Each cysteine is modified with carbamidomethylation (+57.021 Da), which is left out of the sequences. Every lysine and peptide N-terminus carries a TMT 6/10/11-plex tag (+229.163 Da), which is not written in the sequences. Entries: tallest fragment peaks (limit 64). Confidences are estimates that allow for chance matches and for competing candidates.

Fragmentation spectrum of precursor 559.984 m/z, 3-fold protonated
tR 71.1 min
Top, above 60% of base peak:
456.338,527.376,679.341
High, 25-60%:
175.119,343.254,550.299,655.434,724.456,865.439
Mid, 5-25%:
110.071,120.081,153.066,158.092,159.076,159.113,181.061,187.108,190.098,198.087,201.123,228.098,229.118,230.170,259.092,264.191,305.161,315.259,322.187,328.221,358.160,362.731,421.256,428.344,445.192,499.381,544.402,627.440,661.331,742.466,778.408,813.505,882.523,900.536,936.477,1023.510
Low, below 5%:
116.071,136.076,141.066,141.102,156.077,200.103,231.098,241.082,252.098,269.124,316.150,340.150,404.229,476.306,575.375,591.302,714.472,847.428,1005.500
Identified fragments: {"imm. F": 120.081, "internal SA-H2O": 141.066, "y1-NH3": 158.092, "internal SA": 159.076, "internal SV-CO": 159.113, "y1": 175.119, "internal SV": 187.108, "internal AQ": 200.103, "internal VE-CO": 201.123, "internal VE": 229.118, "intact tag": 230.170, "internal EE-CO": 231.098, "internal EE-H2O": 241.082, "internal EE": 259.092, "y2-NH3": 305.161, "a1": 315.259, "internal SVE": 316.150, "y2": 322.187, "internal VEE-H2O": 340.150, "b1": 343.254, "internal VEE": 358.160, "y3-NH3": 404.229, "y3": 421.256, "a2": 428.344, "internal SVEE": 445.192, "b2": 456.338, "a3": 499.381, "b3": 527.376, "y4": 550.299, "a4": 627.440, "b4": 655.434, "y5-H2O": 661.331, "y5": 679.341, "a5": 714.472, "b5-H2O": 724.456, "b5": 742.466, "y6": 778.408, "b6": 813.505, "y7-H2O": 847.428, "y7": 865.439, "b7-H2O": 882.523, "b7": 900.536, "y8": 936.477, "y9-H2O": 1005.500, "y9": 1023.510}
Proposed peptide: ILAQSASVEEVFR
Conf.: almost certain
Elemental formula: C72[13C]4H125N18[15N]O23; Calculated monoisotopic mass: 1676.9300 Da; Bonds covered: 12 of 12; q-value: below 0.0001; Source protein: Thyroid receptor-interacting protein 11 (TRIP11, Q15643); Residues: 377-389; Organism: Homo sapiens; Neutral mass: 1676.930 Da; Order taken from the database: none

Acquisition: The sample material stems from Homo sapiens. Recorded for this sample: strain: HEK293; material: cell lysate; treatment: anti-myc co-immunoprecipitation (PMP22 bait); extract: anti-myc immunoprecipitate; method: TMT 6-plex, MudPIT LC-MS/MS. For digestion, trypsin was used. Acquired with HCD fragmentation.